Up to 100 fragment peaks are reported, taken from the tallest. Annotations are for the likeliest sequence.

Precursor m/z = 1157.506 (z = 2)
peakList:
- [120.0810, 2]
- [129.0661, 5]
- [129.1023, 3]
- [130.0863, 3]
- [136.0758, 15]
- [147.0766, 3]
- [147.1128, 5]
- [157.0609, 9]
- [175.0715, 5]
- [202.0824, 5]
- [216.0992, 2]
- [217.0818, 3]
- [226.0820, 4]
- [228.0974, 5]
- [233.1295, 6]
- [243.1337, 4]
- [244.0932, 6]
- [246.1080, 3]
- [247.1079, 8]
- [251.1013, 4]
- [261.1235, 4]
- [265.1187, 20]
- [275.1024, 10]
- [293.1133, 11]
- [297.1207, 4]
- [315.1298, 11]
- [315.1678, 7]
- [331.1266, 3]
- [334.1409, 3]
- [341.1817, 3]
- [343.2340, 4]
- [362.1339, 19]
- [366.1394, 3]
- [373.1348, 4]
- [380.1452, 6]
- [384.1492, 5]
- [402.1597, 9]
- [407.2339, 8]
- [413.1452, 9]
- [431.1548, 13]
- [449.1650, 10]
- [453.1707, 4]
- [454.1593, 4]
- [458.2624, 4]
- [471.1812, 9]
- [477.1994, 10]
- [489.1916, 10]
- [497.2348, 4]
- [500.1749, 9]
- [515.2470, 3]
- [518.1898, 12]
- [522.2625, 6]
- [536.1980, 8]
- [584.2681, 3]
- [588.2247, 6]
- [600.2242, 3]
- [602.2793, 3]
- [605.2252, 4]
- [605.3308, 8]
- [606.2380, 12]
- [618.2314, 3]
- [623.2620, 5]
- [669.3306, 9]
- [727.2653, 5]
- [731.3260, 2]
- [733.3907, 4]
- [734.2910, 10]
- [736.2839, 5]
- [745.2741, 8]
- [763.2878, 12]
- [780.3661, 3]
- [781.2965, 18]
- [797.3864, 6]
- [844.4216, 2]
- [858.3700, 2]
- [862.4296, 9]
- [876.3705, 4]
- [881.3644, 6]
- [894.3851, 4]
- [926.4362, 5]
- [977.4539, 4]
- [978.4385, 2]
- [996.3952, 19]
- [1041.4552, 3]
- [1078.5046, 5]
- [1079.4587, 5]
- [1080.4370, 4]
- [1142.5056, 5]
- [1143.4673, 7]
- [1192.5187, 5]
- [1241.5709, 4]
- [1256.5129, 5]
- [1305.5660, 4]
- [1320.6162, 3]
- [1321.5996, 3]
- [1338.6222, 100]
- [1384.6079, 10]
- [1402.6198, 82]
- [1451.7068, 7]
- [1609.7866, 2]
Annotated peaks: 120.0810 (immonium F); 129.1023 (y1-18); 130.0863 (y1-17); 136.0758 (immonium Y); 147.1128 (y1); 228.0974 (internal SGT-18); 246.1080 (internal SGT); 265.1187 (a2); 275.1024 (b2-18); 293.1133 (b2); 343.2340 (y3-64); 362.1339 (b3-18); 373.1348 (internal DEQ); 380.1452 (b3); 407.2339 (y3); 449.1650 (b4-18); 458.2624 (y4-64); 477.1994 (internal PYTD); 522.2625 (y4); 536.1980 (b5-18); 605.3308 (y5-64); 606.2380 (internal PYTDE); 669.3306 (y5); 733.3907 (y6-64); 780.3661 (y6-17); 781.2965 (b8-18); 797.3864 (y6); 862.4296 (y7-64); 894.3851 (b9-18); 926.4362 (y7); 977.4539 (y8-64); 1041.4552 (y8); 1078.5046 (y9-64); 1142.5056 (y9); 1241.5709 (y10-64); 1305.5660 (y10); 1338.6222 (y11-64); 1384.6079 (y11-18); 1402.6198 (y11); 1451.7068 (y12-64)
Possible peptides:
* EYSSSSGTIPYTDEQFDM(ox)IK, secure, 99%
Molecular formula: C100H148N22O39S; Precursor neutral mass: 2312.997 Da; Order taken from the database: E1-Y2, S4-I9, M18-I19

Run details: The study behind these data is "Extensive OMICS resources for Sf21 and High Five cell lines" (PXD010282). The study covers Spodoptera frugiperda and Trichoplusia ni. Sample conditions: strain: Sf21; material: cells; extract: tryptic peptides, high pH reversed-phase prefractionated; method: MaxQuant Andromeda peak list, HCD FTMS. The proteins were cleaved with trypsin. The software merged each recognised isotope cluster into one peak at charge 1.